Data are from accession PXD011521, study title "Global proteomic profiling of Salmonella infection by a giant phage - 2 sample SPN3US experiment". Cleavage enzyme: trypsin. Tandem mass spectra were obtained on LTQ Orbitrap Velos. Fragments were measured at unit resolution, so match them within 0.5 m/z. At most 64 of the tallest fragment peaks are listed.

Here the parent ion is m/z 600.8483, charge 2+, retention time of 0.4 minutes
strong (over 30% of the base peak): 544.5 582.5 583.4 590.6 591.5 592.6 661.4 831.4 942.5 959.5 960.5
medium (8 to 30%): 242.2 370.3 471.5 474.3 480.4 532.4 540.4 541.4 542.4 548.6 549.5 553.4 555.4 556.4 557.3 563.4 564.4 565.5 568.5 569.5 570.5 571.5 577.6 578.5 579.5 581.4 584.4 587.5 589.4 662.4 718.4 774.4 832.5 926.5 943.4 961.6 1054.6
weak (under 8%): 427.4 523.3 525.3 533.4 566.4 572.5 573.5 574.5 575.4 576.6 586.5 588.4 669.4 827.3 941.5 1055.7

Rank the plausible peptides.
{"LKQGIESAVQK": "99%"}

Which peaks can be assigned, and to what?
b2 at 242.2, b3 at 370.3, y9(2+) at 480.4, b5-NH3 at 523.3, y5 at 532.4, y5 isotope at 533.4, b5 at 540.4, y10(2+) at 544.5, p-H2O(2+) at 591.5, y6 at 661.4, y6 isotope at 662.4, b6 at 669.4, y7 at 774.4, y8 at 831.4, y8 isotope at 832.5, b9 at 926.5, y9-H2O at 941.5, y9-NH3 at 942.5, y9-NH3 isotope at 943.4, y9 at 959.5, y9 isotope at 960.5, b10 at 1054.6, b10 isotope at 1055.7

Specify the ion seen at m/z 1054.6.
m/z 1054.6 corresponds to b10, i.e. the first 10 residues (LKQGIESAVQ), charge 1+.

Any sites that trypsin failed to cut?
Yes, 1: after K2.

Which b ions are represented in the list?
b2, b3, b5, b6, b9 and b10.